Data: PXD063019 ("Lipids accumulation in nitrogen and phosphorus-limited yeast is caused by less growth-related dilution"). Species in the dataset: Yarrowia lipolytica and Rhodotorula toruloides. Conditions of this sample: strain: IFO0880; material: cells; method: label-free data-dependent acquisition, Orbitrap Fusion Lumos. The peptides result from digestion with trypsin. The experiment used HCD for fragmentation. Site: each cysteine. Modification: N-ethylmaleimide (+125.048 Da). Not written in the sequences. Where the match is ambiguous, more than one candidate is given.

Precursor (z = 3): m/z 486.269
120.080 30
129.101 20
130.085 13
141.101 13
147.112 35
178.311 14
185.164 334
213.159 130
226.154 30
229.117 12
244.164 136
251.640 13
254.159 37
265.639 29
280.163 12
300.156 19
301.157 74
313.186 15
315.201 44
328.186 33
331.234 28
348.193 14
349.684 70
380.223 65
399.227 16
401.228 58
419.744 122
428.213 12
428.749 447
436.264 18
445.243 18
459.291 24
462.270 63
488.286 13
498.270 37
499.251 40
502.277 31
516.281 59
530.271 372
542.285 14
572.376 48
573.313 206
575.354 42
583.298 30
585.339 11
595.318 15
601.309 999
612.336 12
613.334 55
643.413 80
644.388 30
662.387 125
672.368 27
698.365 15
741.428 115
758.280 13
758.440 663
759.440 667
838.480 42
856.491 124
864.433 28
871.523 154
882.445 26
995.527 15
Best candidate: RPFEAPPSLFAPK, probability 99%
PTMs: none; Explained intensity: 70%; Backbone bonds with an ion: 11 of 12; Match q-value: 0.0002; Order not shown by the fragments: R1-P2
Ions assigned:
120.080 30 immonium F
129.101 20 y1-H2O
130.085 13 y1-NH3
141.101 13 ?
147.112 35 y1
178.311 14 ?
185.164 334 ?
213.159 130 ?
226.154 30 y2-H2O
229.117 12 ?
244.164 136 y2
251.640 13 ?
254.159 37 b2
265.639 29 b4(2+)
280.163 12 ?
300.156 19 ?
301.157 74 b5(2+)
313.186 15 ?
315.201 44 y3
328.186 33 ?
331.234 28 ?
348.193 14 int. SLF
349.684 70 b6(2+)
380.223 65 y7(2+)
399.227 16 ?
401.228 58 b3
419.744 122 y8-H2O(2+)
428.213 12 ?
428.749 447 y8(2+)
436.264 18 ?
445.243 18 y4-NH3
459.291 24 ?
462.270 63 y4
488.286 13 ?
498.270 37 b9(2+)
499.251 40 ?
502.277 31 a4
516.281 59 int. PSLFA
530.271 372 b4
542.285 14 ?
572.376 48 ?
573.313 206 a5
575.354 42 y5
583.298 30 b5-H2O
585.339 11 ?
595.318 15 ?
601.309 999 b5
612.336 12 ?
613.334 55 int. PPSLFA
643.413 80 ?
644.388 30 ?
662.387 125 y6
672.368 27 ?
698.365 15 b6
741.428 115 y7-H2O
758.280 13 ?
758.440 663 ?
759.440 667 y7
838.480 42 y8-H2O
856.491 124 y8
864.433 28 b8-H2O
871.523 154 ?
882.445 26 b8
995.527 15 b9